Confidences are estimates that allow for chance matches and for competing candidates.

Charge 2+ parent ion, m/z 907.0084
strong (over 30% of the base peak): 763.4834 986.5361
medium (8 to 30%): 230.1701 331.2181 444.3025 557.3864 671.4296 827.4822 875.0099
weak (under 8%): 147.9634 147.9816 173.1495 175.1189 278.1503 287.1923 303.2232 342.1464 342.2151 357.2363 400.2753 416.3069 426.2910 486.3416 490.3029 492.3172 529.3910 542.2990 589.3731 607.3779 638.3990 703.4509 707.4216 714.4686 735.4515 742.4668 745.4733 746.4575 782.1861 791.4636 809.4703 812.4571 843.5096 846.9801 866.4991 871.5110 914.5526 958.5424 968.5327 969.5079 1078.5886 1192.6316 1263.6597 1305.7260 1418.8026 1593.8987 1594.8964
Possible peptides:
  [TMT6plex]-TLINAEDPPM[Oxidation]IVVR (0.99)
Mods: a TMT 6/10/11-plex tag on the N-terminus and oxidation on M10
Calculated monoisotopic mass: 1812.0018 Da
Mass error: +0.2 ppm
Explained intensity: 80%
Bonds covered: 9 of 13
From protein: Ras GTPase-activating-like protein IQGAP1 (IQGAP1, A0A8C0RAA7)
Protein positions: 857-870
Interpreted peaks: 175.1189 -> y(1)+, 230.1701 -> cleaved tag, 303.2232 -> a(1)+, 331.2181 -> b(1)+, 342.1464 -> internal PPM[Oxidation], 416.3069 -> a(2)+, 426.2910 -> b(2)-H2O+, 444.3025 -> b(2)+, 486.3416 -> y(4)+, 529.3910 -> a(3)+, 557.3864 -> b(3)+, 671.4296 -> b(4)+, 714.4686 -> a(5)+, 742.4668 -> b(5)+, 763.4834 -> y(7)-CH4SO+, 827.4822 -> y(7)+, 843.5096 -> a(6)+, 871.5110 -> b(6)+, 875.0099 -> prec-CH4SO++, 958.5424 -> a(7)+, 968.5327 -> b(7)-H2O+, 969.5079 -> b(7)-NH3+, 986.5361 -> b(7)+, 1078.5886 -> y(10)-CH4SO+, 1192.6316 -> y(11)-CH4SO+, 1305.7260 -> y(12)-CH4SO+, 1418.8026 -> y(13)-CH4SO+

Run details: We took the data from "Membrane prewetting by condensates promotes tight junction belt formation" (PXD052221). Source species: Canis lupus familiaris. Sample conditions: strain: MDCK-II. Proteolytic enzyme: trypsin. Measurements were performed with Orbitrap Fusion Lumos as the instrument.